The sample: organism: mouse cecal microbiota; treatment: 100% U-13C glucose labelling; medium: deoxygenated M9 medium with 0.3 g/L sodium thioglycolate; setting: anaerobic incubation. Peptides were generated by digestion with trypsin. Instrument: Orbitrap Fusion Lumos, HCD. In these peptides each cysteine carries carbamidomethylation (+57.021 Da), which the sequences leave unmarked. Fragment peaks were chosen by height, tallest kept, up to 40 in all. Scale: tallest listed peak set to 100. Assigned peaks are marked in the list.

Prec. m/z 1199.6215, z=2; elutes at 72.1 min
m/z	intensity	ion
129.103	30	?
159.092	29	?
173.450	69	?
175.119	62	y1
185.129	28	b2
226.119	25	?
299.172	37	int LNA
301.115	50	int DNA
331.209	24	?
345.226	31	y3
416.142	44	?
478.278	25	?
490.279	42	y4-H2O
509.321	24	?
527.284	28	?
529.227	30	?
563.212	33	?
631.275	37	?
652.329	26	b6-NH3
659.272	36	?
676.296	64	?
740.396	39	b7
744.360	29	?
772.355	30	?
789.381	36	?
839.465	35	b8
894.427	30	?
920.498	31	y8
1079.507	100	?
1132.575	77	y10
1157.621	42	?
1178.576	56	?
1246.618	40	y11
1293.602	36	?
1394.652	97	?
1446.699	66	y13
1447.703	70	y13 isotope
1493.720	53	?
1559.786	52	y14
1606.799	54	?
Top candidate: ALEQLNAVIAENPDNANLYGLR
Probability: 0.90
Chemical formula: C104H168N30O35
Precursor error: -0.2 ppm
Cleavages seen: 9 of 21
Measured neutral mass: 2397.228 Da
Order not shown by the fragments: A1-L2, E3-A7, A10-E11, P13-D14, N15-Y19, G20-L21